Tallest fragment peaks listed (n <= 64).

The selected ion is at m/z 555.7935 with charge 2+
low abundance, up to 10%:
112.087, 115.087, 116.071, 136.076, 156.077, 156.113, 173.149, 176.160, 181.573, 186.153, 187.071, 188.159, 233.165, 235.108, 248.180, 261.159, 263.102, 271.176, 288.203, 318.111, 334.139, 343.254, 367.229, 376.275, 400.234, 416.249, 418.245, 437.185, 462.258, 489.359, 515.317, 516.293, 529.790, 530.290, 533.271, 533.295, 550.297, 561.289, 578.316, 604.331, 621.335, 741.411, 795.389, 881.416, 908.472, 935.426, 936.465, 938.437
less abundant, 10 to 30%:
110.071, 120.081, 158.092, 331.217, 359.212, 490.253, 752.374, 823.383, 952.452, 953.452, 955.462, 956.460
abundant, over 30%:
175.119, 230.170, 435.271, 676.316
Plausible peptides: {"[TMT6plex]-EMADFLR": "99%"}
Mods: a TMT 6/10/11-plex tag on the N-terminus; Molecular formula: C46[13C]4H80N11[15N]O14S; Error: -1.6 ppm; Matched intensity: 71%; Bond coverage: 6 of 6; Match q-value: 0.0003; Protein match: bMERB domain-containing protein 1 (Bmerb1, Q8R1Y2); Measured neutral mass: 1109.572 Da; Order not fixed by the main ion series: none
Annotation:
y1 175.119
y2 288.203
y3 435.271
y4 550.297
y5 621.335
y6 752.374
b1 359.212
b2 490.253
b3 561.289
b4 676.316
b5 823.383
b6 936.465
y1-NH3 158.092
y2-NH3 271.176
y3-NH3 418.245
y4-NH3 533.271
a1 331.217
a2 462.258
a3 533.295
a5 795.389
a6 908.472
int AD 187.071
int FL-CO 233.165
int DF-CO 235.108
int FL 261.159
int DF 263.102
int MAD 318.111
int ADF 334.139
imm(R-NH3) 112.087
imm(F) 120.081
intact tag 230.170

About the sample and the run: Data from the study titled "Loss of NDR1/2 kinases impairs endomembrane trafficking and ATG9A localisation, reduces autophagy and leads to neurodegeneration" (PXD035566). Sample source (organism): Mus musculus. Sample conditions: strain: C57BL/6J background; material: hippocampus; time: postnatal day 20; extract: total proteome (phospho-enrichment flow-through), high-pH reversed-phase fraction; tmt mix: 5 control and 5 Ndr1/2 double knockout hippocampi; fraction: high-pH fraction 4. Digest: trypsin. Setup: Orbitrap Eclipse, HCD.